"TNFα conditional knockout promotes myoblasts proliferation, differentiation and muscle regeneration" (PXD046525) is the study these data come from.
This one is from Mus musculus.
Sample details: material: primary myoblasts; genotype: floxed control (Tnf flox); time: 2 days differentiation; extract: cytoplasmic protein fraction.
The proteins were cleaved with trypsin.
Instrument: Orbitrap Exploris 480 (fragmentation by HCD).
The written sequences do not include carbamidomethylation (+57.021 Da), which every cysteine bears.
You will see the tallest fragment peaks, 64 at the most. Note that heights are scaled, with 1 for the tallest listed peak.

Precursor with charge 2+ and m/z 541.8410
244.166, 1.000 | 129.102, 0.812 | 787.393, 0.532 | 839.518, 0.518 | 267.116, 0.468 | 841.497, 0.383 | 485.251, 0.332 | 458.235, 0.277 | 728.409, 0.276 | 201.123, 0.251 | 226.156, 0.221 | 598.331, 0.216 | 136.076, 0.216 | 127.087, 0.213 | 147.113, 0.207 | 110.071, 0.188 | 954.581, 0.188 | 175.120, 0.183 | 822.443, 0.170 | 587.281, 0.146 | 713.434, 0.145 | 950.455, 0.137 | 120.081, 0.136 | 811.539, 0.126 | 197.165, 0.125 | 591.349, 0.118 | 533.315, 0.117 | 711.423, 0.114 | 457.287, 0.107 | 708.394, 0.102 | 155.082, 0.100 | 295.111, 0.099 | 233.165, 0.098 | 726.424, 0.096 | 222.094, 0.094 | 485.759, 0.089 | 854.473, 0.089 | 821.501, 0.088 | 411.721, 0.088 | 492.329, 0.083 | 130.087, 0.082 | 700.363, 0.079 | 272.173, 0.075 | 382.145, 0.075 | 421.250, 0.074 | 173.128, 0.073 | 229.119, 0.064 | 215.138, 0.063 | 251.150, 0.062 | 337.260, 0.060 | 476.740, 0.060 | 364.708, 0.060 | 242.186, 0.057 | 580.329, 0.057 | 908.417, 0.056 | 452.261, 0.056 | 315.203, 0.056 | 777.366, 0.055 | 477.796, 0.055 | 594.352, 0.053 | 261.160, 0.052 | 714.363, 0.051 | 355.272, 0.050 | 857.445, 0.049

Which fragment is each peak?
147.113 y1
244.166 y2
591.349 y5
728.409 y6
364.708 y6^2+
841.497 y7
421.250 y7^2+
954.581 y8
477.796 y8^2+
242.186 b2
355.272 b3
492.329 b4
726.424 b6
839.518 b7
129.102 y1-H2O
130.087 y1-NH3
226.156 y2-H2O
337.260 b3-H2O
821.501 b7-H2O
485.251 internal LHSF
110.071 imm. H
120.081 imm. F

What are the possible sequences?
- KLLHSFLPK, firm, 99%
Probable second peptide in the scan: MYSIEPADR, 2+, precursor 541.25. Ions: y1 175.120, b2 295.111, b3 382.145, y4 458.235, y5 587.281, y6 700.363, y7 787.393, y8 950.455